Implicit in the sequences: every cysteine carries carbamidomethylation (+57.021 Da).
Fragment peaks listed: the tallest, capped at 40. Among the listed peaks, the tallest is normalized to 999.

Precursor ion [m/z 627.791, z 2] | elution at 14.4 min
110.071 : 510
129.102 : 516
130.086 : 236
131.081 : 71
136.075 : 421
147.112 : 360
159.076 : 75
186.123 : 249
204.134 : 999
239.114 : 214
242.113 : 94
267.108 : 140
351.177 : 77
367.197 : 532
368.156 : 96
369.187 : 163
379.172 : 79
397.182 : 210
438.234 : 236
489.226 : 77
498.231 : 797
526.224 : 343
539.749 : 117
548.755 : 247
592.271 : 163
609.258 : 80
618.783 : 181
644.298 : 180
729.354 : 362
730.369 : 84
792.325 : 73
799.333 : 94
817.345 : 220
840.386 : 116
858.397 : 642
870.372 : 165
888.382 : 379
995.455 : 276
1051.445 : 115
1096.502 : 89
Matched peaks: {"147.11": "y1 +K", "204.13": "y2 +G", "367.20": "y3 +Y", "438.23": "y4 +A", "729.35": "y6 +TW[+3.9949]", "858.40": "y7 +E", "995.46": "y8 +H", "498.23": "y8++", "1096.50": "y9 +T", "548.76": "y9++", "592.27": "y10++ +S", "159.08": "b2 +AS", "397.18": "b4 +TH", "526.22": "b5 +E", "817.35": "b7 +TW[+3.9949]", "888.38": "b8 +A", "1051.45": "b9 +Y", "129.10": "y1-H2O", "130.09": "y1-NH3", "186.12": "y2-H2O", "840.39": "y7-H2O", "489.23": "y8-H2O++", "539.75": "y9-H2O++", "242.11": "b3-H2O", "379.17": "b4-H2O", "609.26": "b6-H2O", "799.33": "b7-H2O", "870.37": "b8-H2O", "131.08": "a2", "369.19": "a4", "618.78": "parent-H2O++", "239.11": "int TH", "267.11": "int HE", "368.16": "int THE", "110.07": "imm(H)", "136.08": "imm(Y)"}
Interpretation: ASTHETW[+3.9949]AYGK
P(correct): 90%
Also possible: none
Formula: C55H79N15O19
Monoisotopic mass: 1253.5677 Da
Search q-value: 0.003
Source protein: Alpha-actinin-2 (ACTN2, P35609)
Position in protein: 410-420
Order taken from the database: T6-W7

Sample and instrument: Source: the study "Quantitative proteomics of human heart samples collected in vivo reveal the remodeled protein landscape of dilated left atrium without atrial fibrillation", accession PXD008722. The material is from Homo sapiens. Recorded for this sample: material: right atrium biopsy; clinical group: mitral valve regurgitation; fraction: 2. Digested with trypsin. Fragmentation by HCD; spectra measured on Q Exactive.